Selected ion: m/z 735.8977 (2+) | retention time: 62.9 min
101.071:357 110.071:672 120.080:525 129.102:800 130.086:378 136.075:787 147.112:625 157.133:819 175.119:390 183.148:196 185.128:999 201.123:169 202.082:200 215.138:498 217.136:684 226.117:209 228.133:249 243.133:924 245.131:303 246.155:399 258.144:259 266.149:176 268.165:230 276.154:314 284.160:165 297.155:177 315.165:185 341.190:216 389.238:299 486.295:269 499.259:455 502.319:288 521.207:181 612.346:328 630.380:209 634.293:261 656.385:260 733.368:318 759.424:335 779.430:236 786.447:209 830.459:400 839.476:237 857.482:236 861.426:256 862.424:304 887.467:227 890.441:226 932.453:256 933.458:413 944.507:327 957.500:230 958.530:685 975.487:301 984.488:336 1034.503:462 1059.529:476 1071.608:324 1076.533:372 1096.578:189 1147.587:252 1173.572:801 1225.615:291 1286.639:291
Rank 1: ALLNDNAEQLLEK
Assignment confidence: high
Modified residues: none; Elemental formula: C63H107N17O23; Bond coverage: 11 of 12; Protein: NERD domain-containing protein (VC_0811, Q9KTS7); Location: 114-126; Species: Vibrio cholerae
Fragment assignments: imm Q = 101.071, y(1)-H2O = 129.102, y(1)-NH3 = 130.086, y(1) = 147.112, a(2) = 157.133, b(2) = 185.128, y(2)-H2O = 258.144, y(2) = 276.154, y(3) = 389.238, y(4) = 502.319, y(5) = 630.380, y(6) = 759.424, y(7) = 830.459, y(8) = 944.507, y(9) = 1059.529, y(10) = 1173.572

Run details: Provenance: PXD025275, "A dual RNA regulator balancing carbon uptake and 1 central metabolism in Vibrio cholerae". The sample derives from Vibrio cholerae O1 biovar El Tor str. N16961. Conditions of this sample: material: cell lysate immunoprecipitate; genotype: wild type with SPA-tagged vcdP over-expression plasmid; treatment: anti-FLAG pull-down; medium: LB; time: mid-log phase. Proteolysis was carried out with trypsin. Instrument: Q Exactive Plus; fragmentation: HCD.